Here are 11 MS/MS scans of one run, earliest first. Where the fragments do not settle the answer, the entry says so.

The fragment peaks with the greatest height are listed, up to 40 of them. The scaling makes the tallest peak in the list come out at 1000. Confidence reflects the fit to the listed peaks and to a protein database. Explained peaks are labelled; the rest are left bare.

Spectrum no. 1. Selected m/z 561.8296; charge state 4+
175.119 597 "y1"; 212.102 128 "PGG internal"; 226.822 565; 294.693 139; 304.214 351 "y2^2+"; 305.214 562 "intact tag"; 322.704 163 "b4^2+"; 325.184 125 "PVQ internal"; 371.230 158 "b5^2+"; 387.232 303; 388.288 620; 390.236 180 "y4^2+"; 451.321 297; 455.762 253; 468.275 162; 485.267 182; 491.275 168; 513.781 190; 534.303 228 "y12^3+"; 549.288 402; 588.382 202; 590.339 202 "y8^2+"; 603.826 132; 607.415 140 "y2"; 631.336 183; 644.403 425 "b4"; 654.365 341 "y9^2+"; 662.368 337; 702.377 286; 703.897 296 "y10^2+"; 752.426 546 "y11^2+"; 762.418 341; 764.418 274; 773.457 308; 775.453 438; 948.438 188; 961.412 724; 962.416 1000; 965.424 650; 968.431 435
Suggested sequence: K(tmtpro)PGGPPVQITADGDK(tmtpro)R
P(correct): 95%

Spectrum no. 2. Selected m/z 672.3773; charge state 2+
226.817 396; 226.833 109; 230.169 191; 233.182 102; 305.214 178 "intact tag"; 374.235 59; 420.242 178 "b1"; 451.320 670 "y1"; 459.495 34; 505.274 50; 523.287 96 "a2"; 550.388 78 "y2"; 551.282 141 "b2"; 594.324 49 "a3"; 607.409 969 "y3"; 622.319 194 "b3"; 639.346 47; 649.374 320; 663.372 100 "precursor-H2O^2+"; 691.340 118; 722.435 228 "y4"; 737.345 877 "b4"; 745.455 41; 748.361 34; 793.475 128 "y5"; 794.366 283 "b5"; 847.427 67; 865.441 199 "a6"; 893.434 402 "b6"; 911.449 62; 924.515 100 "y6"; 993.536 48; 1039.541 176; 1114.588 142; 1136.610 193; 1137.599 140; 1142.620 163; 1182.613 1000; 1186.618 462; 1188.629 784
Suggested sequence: (tmtpro)-S(fo)MADGVK(tmtpro)
P(correct): 90%

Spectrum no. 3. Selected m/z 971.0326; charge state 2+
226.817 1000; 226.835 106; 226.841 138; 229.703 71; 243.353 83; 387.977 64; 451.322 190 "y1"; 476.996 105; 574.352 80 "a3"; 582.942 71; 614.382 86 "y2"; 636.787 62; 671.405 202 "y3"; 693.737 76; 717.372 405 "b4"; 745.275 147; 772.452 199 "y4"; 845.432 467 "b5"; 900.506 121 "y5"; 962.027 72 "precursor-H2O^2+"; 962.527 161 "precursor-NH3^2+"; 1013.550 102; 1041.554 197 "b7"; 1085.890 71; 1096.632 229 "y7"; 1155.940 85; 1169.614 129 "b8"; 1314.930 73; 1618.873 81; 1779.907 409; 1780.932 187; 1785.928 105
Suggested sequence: (tmtpro)-Q(-nh3)SVDQPVQTGYK(tmtpro)
P(correct): 70%

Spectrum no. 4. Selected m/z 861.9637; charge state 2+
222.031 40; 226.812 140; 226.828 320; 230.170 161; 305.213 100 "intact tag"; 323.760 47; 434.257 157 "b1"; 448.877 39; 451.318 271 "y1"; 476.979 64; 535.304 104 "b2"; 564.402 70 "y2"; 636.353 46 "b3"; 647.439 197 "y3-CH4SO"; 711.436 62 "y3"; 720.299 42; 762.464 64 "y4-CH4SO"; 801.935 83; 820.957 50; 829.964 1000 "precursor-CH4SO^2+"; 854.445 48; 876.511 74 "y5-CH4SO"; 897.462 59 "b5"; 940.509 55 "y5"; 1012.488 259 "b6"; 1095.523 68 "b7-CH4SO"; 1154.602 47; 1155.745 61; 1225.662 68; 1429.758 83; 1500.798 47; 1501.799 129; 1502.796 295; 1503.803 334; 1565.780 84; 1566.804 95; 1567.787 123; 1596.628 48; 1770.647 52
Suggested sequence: (tmtpro)-Q(deam)TTFNDM(ox)IK(tmtpro)
P(correct): 99%

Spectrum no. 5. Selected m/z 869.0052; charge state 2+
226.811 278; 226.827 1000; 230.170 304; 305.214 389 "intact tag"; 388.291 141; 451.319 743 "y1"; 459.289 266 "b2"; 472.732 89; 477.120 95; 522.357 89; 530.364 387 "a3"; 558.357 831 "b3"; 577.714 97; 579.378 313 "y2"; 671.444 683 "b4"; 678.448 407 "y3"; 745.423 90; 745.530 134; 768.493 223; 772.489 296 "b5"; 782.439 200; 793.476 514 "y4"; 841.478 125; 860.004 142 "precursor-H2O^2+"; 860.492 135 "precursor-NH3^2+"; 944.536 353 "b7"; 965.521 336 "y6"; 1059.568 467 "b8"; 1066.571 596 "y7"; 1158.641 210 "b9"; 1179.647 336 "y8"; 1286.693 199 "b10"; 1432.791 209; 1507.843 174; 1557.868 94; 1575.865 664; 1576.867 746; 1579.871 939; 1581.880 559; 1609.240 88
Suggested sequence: (tmtpro)-PGVITGDDVQK(tmtpro)
P(correct): 99%

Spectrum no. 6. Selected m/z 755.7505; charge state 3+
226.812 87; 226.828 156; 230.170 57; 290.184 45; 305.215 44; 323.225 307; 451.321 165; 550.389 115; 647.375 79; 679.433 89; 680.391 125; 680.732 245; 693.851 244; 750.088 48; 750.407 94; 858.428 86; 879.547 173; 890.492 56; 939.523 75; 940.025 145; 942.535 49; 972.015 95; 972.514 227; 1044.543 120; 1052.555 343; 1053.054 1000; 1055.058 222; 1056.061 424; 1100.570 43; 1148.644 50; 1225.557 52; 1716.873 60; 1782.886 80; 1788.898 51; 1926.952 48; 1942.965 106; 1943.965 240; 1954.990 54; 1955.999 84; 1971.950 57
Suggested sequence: no reliable match

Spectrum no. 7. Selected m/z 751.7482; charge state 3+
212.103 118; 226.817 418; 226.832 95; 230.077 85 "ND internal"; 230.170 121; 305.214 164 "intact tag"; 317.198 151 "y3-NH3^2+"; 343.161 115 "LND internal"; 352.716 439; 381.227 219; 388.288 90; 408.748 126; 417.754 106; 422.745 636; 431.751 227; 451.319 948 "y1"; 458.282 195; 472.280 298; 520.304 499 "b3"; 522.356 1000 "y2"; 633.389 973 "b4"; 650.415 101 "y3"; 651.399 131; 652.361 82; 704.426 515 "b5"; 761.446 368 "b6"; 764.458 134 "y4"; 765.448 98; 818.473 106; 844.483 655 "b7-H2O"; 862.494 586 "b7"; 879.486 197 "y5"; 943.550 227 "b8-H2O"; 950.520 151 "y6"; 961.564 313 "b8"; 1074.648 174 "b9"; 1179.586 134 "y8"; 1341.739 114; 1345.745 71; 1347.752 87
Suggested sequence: (tmtpro)-SGALAGTVLNDAN(deam)NQAK(tmtpro)
P(correct): 70%
Close rivals: (tmtpro)-SGALAGTVLNDANNQ(deam)AK(tmtpro) [15%]; (tmtpro)-SGALAGTVLNDANN(deam)QAK(tmtpro) [10%]

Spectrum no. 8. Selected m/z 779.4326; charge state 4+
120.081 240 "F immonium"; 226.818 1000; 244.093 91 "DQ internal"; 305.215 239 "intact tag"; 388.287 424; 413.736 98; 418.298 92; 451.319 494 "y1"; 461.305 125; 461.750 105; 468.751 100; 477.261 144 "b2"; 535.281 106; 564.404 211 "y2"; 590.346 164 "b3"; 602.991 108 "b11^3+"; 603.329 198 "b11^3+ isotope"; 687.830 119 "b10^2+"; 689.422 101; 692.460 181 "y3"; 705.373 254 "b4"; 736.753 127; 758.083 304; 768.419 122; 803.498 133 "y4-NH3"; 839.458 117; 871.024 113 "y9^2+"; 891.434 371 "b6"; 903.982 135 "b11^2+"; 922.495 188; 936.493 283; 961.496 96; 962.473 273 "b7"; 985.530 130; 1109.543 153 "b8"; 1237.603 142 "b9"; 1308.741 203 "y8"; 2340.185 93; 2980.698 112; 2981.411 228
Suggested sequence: (tmtpro)-GDIDAN(deam)AFQHK(tmtpro)PYLDQQLK(tmtpro)
P(correct): 50%
Close rivals: (tmtpro)-GDIDAN(deam)AFQHK(tmtpro)PYLDQQIK(tmtpro) [50%]

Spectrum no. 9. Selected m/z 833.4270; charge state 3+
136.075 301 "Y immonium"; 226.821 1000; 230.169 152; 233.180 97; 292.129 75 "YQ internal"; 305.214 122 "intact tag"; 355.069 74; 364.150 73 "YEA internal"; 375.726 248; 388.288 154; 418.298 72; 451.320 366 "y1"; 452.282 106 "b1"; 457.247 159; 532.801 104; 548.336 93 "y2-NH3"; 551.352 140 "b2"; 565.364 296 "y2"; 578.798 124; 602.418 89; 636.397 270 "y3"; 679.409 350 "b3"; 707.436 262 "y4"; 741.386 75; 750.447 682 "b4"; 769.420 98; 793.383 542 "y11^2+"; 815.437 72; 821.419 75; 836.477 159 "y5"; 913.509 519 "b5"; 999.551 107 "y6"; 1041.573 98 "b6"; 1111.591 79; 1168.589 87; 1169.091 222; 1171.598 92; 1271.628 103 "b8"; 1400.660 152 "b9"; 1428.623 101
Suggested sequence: (tmtpro)-FVQAYQS(fo)DEVYEAANK(tmtpro)
P(correct): 90%

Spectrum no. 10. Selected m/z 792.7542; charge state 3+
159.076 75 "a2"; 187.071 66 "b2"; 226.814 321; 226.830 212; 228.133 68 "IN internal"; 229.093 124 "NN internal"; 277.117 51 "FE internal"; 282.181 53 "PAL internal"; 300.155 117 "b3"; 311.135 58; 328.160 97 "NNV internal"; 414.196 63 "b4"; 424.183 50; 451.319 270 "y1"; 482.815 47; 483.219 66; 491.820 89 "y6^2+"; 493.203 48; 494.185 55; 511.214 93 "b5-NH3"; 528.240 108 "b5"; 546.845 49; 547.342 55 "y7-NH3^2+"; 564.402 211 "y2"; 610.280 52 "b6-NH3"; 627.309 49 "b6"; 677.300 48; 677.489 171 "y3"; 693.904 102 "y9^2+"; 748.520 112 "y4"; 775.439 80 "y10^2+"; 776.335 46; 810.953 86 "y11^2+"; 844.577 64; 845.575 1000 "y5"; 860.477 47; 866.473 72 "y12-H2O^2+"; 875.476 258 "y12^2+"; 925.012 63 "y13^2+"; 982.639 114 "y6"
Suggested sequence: DAINNVEAYFEQHPALLK(tmtpro)
P(correct): 99%

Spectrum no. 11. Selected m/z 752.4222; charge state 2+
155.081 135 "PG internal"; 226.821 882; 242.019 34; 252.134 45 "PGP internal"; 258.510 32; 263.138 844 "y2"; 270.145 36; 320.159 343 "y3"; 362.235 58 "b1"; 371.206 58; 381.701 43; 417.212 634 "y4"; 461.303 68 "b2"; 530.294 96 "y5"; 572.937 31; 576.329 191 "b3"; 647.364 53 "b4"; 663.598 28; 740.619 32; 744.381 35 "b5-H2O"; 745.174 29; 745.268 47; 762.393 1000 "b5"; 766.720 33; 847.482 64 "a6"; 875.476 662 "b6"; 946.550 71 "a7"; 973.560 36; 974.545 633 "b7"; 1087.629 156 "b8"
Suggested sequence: (tmtpro)-GVDADIVLPGPF
P(correct): 99%

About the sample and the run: Protein digestion was performed with trypsin. Instrument of acquisition: Orbitrap Fusion Lumos.